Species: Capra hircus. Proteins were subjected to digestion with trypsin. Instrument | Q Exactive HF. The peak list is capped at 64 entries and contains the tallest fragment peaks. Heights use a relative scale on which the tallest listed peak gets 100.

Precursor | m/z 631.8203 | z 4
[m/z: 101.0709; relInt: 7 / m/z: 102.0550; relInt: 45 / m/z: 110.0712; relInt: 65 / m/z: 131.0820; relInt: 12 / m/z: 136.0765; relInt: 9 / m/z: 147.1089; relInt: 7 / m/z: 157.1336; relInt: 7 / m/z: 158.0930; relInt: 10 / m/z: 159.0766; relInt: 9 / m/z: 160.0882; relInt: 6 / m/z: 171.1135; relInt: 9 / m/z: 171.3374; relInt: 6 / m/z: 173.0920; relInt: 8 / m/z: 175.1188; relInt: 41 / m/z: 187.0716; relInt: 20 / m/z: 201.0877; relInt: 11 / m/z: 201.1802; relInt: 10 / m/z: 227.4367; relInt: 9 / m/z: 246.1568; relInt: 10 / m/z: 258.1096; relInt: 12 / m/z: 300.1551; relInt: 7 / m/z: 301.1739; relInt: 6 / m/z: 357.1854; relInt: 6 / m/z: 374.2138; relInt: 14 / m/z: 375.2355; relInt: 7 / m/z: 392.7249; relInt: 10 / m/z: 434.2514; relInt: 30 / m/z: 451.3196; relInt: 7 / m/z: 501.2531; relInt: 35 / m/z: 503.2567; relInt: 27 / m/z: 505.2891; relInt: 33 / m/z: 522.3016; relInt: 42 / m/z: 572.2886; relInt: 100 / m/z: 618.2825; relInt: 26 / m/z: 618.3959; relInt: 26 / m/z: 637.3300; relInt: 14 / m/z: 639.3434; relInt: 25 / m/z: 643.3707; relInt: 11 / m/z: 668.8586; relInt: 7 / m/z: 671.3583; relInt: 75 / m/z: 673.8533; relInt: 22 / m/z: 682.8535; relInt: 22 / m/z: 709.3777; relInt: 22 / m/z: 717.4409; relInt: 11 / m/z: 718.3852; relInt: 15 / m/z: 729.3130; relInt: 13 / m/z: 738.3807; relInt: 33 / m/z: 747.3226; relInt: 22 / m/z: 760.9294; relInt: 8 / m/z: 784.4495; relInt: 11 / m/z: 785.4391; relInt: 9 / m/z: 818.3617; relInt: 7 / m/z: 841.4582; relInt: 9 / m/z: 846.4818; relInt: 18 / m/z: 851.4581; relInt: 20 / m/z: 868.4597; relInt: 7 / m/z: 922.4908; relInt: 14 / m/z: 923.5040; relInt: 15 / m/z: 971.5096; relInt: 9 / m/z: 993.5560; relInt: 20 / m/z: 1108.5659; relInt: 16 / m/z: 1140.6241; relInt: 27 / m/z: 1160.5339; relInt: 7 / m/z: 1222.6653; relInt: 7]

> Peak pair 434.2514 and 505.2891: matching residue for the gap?
The observed gap, 71.0377, agrees with the residue mass of alanine (A), 71.0371.

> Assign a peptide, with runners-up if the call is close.
(itraq8)-EALVEFFHSALASAEDEQAR
Reliability: almost certain
Lower-ranked matches: none

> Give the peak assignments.
101.0709 Q immonium; 102.0550 E immonium; 110.0712 H immonium; 131.0820 int SA-CO; 158.0930 y(1)-NH3; 159.0766 int SA; 173.0920 int AE-CO; 175.1188 y(1); 201.0877 int AE; 246.1568 y(2); 258.1096 int EQ; 357.1854 y(3)-NH3; 374.2138 y(3); 434.2514 b(1); 503.2567 y(4); 505.2891 b(2); 618.2825 y(5); 639.3434 b(8) 2+; 673.8533 b(9)-H2O 2+; 682.8535 b(9) 2+; 709.3777 b(10)-H2O 2+; 717.4409 b(4); 718.3852 b(10) 2+; 729.3130 y(6)-H2O; 747.3226 y(6); 818.3617 y(7); 846.4818 b(5); 993.5560 b(6); 1140.6241 b(7); 1160.5339 y(11)

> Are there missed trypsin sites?
None present.

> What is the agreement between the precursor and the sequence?
Compared with the calculated m/z (631.8210), the error amounts to -1.1 ppm.

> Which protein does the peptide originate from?
Golgin A2 (GOLGA2, A0A452DW36), residues 765 to 784; number of other genes with the same peptide: 1.